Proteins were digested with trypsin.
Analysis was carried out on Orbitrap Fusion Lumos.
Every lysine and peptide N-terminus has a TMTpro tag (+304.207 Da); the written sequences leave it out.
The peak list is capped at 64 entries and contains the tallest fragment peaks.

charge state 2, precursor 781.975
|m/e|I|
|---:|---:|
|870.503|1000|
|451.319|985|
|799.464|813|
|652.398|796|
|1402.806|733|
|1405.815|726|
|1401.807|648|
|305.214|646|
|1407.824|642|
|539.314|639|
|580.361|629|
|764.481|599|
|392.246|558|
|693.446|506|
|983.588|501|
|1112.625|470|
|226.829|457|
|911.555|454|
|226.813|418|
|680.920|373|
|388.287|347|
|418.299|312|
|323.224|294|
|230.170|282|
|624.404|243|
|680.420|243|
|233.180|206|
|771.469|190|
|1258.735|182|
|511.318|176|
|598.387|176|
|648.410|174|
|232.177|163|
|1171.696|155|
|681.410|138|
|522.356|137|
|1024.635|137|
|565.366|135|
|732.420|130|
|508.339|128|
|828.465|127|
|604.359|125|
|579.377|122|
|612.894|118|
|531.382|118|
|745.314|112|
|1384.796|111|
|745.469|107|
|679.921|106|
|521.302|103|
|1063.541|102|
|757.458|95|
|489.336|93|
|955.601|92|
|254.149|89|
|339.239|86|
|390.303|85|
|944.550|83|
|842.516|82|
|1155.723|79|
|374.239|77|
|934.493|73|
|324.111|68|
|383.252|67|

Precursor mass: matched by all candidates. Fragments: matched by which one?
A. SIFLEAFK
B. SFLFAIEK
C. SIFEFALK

Which one? B, SFLFAIEK.

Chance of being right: 99%
Fragment annotation:
- y1, 451.319
- y2, 580.361
- y3, 693.446
- y4, 764.481
- y5, 911.555
- y6, 1024.635
- y7, 1171.696
- b1, 392.246
- b2, 539.314
- b3, 652.398
- b4, 799.464
- b5, 870.503
- b6, 983.588
- b7, 1112.625
- b2-H2O, 521.302
- a2, 511.318
- a3, 624.404
- a4, 771.469
- whole tag, 305.214